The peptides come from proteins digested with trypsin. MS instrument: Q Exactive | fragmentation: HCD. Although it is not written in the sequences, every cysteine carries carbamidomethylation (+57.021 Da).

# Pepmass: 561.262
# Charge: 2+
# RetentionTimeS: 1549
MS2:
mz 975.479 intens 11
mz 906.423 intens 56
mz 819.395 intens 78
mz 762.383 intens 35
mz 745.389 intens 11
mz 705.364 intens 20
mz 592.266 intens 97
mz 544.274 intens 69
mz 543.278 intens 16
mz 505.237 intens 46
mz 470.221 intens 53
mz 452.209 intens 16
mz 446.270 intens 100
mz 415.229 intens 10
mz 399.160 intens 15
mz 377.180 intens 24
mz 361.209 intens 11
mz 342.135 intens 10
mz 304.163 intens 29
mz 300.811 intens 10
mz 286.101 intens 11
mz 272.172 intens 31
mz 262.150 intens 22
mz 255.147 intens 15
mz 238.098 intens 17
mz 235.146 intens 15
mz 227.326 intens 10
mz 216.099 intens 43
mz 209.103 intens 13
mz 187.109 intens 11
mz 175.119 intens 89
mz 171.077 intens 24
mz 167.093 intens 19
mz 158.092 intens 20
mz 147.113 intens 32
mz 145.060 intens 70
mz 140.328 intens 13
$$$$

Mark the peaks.
y1 +R 175.12, y2 +S 262.15, y5 +GGE 505.24, y6 +S 592.27, y7 +L 705.36, y8 +G 762.38, y9 +G 819.40, y10 +S 906.42, b2 +SG 145.06, b3 +A 216.10, y1-NH3 158.09, b5-H2O 342.14, b6-H2O 399.16

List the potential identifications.
SGASGGLSGGESR [confident, 99%]

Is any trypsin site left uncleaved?
Count: 0.

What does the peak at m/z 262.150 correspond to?
The signal at m/z 262.150 corresponds to y2, namely the last 2 residues (SR), charge 1+.